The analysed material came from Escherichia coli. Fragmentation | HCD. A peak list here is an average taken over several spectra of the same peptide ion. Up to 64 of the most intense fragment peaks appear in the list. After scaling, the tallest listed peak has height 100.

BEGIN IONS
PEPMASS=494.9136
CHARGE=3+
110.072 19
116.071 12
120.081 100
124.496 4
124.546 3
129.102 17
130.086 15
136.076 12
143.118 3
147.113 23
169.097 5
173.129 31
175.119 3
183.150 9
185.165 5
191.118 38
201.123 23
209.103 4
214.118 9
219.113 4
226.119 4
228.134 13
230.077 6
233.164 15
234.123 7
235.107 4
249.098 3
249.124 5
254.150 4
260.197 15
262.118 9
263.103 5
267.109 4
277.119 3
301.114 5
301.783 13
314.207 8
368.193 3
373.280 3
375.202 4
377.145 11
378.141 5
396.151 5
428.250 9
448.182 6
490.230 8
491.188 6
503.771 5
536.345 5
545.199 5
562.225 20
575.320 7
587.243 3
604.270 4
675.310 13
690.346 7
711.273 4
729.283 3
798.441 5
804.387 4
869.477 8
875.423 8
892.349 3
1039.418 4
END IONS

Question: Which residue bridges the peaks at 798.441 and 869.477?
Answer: Gap 71.036: alanine (A), residue mass 71.037.

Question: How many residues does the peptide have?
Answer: Its length is 12 residues.

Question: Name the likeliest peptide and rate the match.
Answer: AFEEHAFDYLLK
Chance of being right: 0.99

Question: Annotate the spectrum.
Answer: 110.072 [immonium H], 120.081 [immonium F], 129.102 [y1-H2O], 130.086 [y1-NH3], 136.076 [immonium Y], 147.113 [y1], 191.118 [a2], 209.103 [int HA], 219.113 [b2], 235.107 [int FD-CO], 249.098 [int EH-H2O], 249.124 [int FE-CO], 260.197 [y2], 263.103 [int FD], 267.109 [int EH], 277.119 [int FE], 373.280 [y3], 378.141 [int EEH-H2O], 396.151 [int EEH], 503.771 [y8 2+], 536.345 [y4], 798.441 [y6], 869.477 [y7]